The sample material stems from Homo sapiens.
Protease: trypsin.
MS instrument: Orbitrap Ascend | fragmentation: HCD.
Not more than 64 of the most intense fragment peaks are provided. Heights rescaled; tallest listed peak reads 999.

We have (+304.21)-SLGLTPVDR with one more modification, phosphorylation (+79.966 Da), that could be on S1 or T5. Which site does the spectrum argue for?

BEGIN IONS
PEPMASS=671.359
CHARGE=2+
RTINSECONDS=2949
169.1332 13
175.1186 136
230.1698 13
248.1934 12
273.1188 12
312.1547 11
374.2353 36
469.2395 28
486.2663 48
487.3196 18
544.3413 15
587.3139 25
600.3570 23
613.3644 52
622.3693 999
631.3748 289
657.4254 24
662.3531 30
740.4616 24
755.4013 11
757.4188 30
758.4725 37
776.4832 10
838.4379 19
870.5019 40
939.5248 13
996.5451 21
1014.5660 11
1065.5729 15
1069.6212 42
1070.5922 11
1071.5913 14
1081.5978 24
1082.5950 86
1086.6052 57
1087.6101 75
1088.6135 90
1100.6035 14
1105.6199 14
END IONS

y5 at 587.3139, y7 at 757.4188 and y8 at 870.5019 will fit S1 but will not fit T5. The modification is placed on S1, which gives (+304.21)-S(+79.97)LGLTPVDR.

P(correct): 0.99
Assignments: y1 at 175.1186, y4 at 486.2663, y5 at 587.3139, y7 at 757.4188, y8 at 870.5019, b4 at 755.4013, y2-NH3 at 273.1188, y4-NH3 at 469.2395, b2-H3PO4 at 487.3196, b3-H3PO4 at 544.3413, b4-H3PO4 at 657.4254, b5-H3PO4 at 758.4725, b5-H2O at 838.4379, b8-H3PO4 at 1069.6212, precursor-H3PO4²⁺ at 622.3693, precursor-H2O²⁺ at 662.3531, int PVD at 312.1547